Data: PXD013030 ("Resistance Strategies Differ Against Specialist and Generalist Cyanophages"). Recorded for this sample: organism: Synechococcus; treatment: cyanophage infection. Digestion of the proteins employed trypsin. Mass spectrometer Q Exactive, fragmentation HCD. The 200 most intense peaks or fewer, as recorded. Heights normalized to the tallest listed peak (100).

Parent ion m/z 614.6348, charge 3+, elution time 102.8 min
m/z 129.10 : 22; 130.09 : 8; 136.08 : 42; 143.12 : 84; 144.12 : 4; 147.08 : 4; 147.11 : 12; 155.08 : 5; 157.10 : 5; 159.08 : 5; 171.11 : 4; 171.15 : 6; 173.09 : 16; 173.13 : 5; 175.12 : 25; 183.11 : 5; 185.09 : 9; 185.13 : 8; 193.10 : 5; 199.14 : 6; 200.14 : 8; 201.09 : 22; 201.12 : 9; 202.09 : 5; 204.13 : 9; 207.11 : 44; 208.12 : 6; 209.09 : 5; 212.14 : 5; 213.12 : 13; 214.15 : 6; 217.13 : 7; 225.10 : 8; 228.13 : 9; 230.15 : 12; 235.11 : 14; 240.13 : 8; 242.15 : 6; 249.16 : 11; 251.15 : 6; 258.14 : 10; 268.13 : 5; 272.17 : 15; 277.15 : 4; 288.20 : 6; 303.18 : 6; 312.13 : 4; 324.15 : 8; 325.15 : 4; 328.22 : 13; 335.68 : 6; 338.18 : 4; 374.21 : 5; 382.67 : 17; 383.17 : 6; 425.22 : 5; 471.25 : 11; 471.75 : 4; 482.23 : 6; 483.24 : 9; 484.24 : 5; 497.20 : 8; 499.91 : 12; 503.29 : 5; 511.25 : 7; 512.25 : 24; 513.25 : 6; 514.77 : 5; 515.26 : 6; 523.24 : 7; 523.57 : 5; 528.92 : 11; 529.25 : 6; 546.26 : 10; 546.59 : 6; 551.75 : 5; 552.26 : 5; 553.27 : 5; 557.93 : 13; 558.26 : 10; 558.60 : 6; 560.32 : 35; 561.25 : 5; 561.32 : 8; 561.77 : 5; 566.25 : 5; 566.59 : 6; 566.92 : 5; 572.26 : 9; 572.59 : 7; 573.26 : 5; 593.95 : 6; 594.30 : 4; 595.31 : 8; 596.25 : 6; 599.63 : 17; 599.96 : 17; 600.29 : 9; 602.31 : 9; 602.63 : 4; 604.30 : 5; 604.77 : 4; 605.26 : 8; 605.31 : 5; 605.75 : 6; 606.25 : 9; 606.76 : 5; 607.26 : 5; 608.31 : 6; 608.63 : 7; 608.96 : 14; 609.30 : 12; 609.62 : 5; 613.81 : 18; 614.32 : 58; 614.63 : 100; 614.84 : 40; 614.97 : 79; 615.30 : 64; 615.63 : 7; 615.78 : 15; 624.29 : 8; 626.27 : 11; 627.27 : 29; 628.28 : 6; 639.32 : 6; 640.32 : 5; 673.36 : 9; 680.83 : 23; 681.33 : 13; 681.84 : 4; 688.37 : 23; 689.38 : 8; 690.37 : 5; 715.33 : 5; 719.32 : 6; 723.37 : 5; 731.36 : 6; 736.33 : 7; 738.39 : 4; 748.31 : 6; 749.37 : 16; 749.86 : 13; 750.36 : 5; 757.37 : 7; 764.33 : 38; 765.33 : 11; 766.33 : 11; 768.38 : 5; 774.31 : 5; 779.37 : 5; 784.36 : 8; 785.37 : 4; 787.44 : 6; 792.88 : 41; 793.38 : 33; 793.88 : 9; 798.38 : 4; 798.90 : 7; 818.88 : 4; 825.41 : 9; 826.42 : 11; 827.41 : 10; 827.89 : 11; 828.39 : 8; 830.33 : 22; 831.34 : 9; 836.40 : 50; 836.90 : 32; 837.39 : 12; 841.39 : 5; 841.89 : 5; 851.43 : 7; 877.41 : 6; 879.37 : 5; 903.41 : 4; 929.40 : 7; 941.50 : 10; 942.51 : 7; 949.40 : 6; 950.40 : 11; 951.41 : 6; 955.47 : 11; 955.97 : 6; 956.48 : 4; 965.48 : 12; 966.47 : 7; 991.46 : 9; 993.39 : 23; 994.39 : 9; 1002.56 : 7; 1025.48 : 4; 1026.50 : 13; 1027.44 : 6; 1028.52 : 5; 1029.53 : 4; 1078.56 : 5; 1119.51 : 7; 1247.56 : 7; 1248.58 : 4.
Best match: (cam)-LSSHLQQNIHDYSSR, more likely than not, 75%
Measured neutral mass: 1840.883 Da
Peak labels:
175.12,y1
512.25,y4
627.27,y5
764.33,y6
382.67,y6 2+
877.41,y7
991.46,y8
1119.51,y9
1247.56,y10
624.29,y10 2+
680.83,y11 2+
749.37,y12 2+
499.91,y12 3+
792.88,y13 2+
528.92,y13 3+
836.40,y14 2+
557.93,y14 3+
171.11,b1
258.14,b2
482.23,b4
595.31,b5
723.37,b6
851.43,b7
965.48,b8
483.24,b8 2+
1078.56,b9
608.31,b10 2+
551.75,y9-NH3 2+
784.36,y13-NH3 2+
827.89,y14-NH3 2+
240.13,b2-H2O
143.12,a1
230.15,a2
608.63,precursor-H2O 3+
608.96,precursor-NH3 3+
614.63,precursor 3+
200.14,internal NI-CO
214.15,internal LQ-CO
225.10,internal SH
228.13,internal NI
242.15,internal LQ
251.15,internal HL
312.13,internal SSH
338.18,internal SHL
136.08,immonium Y
144.12,a1 isotope
383.17,y6 2+ isotope
513.25,y4 isotope
529.25,y13 3+ isotope
558.26,y14 3+ isotope
558.60,y14 3+ 2nd isotope
609.30,precursor-NH3 3+ isotope
614.97,precursor 3+ isotope
615.30,precursor 3+ 2nd isotope
615.63,precursor 3+ 3rd isotope
628.28,y5 isotope
681.33,y11 2+ isotope
681.84,y11 2+ 2nd isotope
749.86,y12 2+ isotope
750.36,y12 2+ 2nd isotope
765.33,y6 isotope
793.38,y13 2+ isotope
793.88,y13 2+ 2nd isotope
828.39,y14-NH3 2+ isotope
836.90,y14 2+ isotope
837.39,y14 2+ 2nd isotope
966.47,b8 isotope